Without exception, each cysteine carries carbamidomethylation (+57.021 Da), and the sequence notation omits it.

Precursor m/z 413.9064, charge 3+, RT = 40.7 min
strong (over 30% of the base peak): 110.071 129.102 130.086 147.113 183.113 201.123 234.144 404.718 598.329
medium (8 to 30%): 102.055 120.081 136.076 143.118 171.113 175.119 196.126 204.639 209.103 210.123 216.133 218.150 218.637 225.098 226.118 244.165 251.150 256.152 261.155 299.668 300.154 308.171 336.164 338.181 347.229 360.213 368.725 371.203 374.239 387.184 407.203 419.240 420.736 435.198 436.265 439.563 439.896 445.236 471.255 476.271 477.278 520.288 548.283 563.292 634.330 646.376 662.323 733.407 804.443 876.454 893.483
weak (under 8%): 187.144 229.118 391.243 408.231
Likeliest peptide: no peptide assigned
Measured neutral mass: 1238.697 Da

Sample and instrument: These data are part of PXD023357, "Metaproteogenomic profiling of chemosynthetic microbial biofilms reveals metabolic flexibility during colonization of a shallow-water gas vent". Conditions of this sample: organism: microbial mat metagenome (Epsilon- and Gammaproteobacteria); material: filamentous microbial biofilm; setting: shallow-water marine gas vent, about 3 m depth; extract: total protein, Laemmli buffer and urea, in-gel trypsin digest; method: label-free nanoLC-MS/MS, C18, Q Exactive HF, data-dependent acquisition. Digested with trypsin.